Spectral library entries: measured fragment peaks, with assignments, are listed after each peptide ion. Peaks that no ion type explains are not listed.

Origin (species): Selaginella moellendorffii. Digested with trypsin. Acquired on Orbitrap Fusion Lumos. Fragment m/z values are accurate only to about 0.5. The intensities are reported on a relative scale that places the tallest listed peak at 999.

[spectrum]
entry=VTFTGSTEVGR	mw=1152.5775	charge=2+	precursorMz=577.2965
m/z Abundance label
201.26 38 b2
232.23 33 y2
330.27 84 b3-H2O
431.44 58 b4-H2O
442.39 104 y4-H2O
449.35 145 b4
460.37 87 y4
468.54 105 y9-H2O++
477.51 446 y9++
488.41 34 b5-H2O
506.50 52 b5
528.07 76 y10++
561.37 92 y5
562.52 43 y5 isotope
568.60 999 parent-H2O++
648.51 152 y6
649.57 44 y6 isotope
705.53 469 y7
706.48 130 y7 isotope
806.58 290 y8
807.58 103 y8 isotope
823.58 41 b8
904.64 37 b9-H2O
922.69 57 b9
935.64 40 y9-H2O
953.68 407 y9
954.63 187 y9 isotope
ID confidence: confident, 99%

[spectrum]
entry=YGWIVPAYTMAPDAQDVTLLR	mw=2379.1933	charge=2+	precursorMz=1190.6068
m/z Abundance label
407.33 43 b3
520.45 70 b4
591.49 93 a5
619.57 171 b5
620.53 78 b5 isotope
915.80 81 y8
916.83 41 y8 isotope
950.72 117 b8
951.69 65 b8 isotope
1030.87 39 y9
1051.84 52 b9
1127.88 629 y10
1128.86 515 y10 isotope
1154.79 41 a10
1164.78 56 b10-H2O
1165.72 50 b10-H2O isotope
1198.93 152 y11
1199.95 128 y11 isotope
1253.90 143 b11
1329.96 117 y12
1431.08 211 y13
1594.09 83 y14
1595.15 99 y14 isotope
1762.28 999 y16
1861.35 48 y17
ID confidence: confident, 99%

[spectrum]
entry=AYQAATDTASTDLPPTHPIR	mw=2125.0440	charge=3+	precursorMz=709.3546
m/z Abundance label
235.21 30 b2
363.20 70 b3
434.31 62 b4
631.75 420 y18+++
761.25 161 y14++
811.86 552 y15++
822.47 25 b8
847.33 585 y16++
873.81 155 y17-H2O++ or y17-NH3++
882.86 999 y17++
930.45 32 y8
946.93 620 y18++
1045.68 32 y9
ID confidence: confident, 99%

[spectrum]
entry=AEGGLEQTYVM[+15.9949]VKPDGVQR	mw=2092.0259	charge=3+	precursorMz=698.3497
m/z Abundance label
459.41 26 y4
654.59 142 y11++
671.53 172 y6
672.45 34 y6 isotope
769.27 365 y13++
833.83 675 y14++
890.00 158 y15++
918.83 141 y16++
947.39 999 y17++
ID confidence: confident, 99%

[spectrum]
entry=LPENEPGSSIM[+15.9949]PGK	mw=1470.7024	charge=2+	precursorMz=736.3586
m/z Abundance label
555.46 99 a5
583.41 363 b5
680.16 318 y13++ or b6
717.52 344 y7-H2O
727.28 999 parent-H2O++
824.51 66 b8
889.59 775 y9
890.54 395 y9 isotope
1132.81 135 y11
1154.70 116 b11-NH3
1171.84 356 b11
1172.81 98 b11 isotope
ID confidence: confident, 99%